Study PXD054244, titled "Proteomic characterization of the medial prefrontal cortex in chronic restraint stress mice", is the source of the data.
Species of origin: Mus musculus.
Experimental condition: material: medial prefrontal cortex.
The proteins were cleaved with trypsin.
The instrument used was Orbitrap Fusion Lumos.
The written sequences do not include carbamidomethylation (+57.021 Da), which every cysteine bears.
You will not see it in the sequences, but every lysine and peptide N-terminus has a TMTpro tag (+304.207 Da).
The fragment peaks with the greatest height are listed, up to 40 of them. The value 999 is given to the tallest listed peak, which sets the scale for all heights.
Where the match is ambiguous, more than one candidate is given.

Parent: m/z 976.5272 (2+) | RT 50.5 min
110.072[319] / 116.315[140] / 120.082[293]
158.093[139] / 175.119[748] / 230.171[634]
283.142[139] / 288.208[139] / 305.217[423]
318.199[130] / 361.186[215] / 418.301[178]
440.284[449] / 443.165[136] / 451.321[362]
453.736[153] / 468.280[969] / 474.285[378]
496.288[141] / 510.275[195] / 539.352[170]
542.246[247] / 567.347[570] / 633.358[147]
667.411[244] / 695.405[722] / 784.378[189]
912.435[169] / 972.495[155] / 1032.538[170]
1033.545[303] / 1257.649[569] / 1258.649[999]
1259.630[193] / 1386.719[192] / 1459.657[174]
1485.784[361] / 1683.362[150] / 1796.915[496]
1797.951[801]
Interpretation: YVQPQGCVLEWIR
Reliability: 99%
Precursor mass error: +4.5 ppm; Cleavages seen: 7 of 12; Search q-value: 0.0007; Protein: Putative phospholipase B-like 2 (Plbd2, Q3TCN2); Observed mass: 1951.040 Da
Peak annotations: y1-NH3 (158.093), y1 (175.119), internal PQG (283.142), y2 (288.208), tag ion (305.217), a1 (440.284), b1 (468.280), y3 (474.285), a2 (539.352), internal PQGCV (542.246), b2 (567.347), a3 (667.411), b3 (695.405), y8 (1032.538), y10 (1257.649)